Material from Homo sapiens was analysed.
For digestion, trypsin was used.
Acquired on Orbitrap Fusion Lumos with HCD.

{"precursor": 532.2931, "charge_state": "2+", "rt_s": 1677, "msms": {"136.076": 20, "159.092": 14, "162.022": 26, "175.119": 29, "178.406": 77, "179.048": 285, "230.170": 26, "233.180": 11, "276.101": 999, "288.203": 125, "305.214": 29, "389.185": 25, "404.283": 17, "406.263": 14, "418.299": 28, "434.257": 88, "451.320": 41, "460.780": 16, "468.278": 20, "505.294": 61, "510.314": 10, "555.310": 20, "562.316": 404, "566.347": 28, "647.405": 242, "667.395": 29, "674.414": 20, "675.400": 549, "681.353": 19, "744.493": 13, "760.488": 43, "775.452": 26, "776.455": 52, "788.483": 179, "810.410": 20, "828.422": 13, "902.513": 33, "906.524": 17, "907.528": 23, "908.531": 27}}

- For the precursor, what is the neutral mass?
  1062.572 Da [(m/z − 1.00728) × 2].

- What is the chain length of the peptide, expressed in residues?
  Residue count: 7.

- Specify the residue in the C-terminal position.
  The residue is cysteine (C).

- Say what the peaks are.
  179.048 -> y1+ +C[Carbamidomethyl], 276.101 -> y2+ +P, 389.185 -> y3+ +L, 434.257 -> b1+ +[TMTpro]-E, 505.294 -> b2+ +A, 562.316 -> b3+ +G, 675.400 -> b4+ +I, 788.483 -> b5+ +L, 406.263 -> a1+, 647.405 -> a4+, 760.488 -> a5+, 305.214 -> intact tag

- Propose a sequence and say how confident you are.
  {"[TMTpro]-EAGILPC[Carbamidomethyl]": "99%"}

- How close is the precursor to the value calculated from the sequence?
  The calculated m/z equals 532.2925; accordingly, the error equals +1.2 ppm.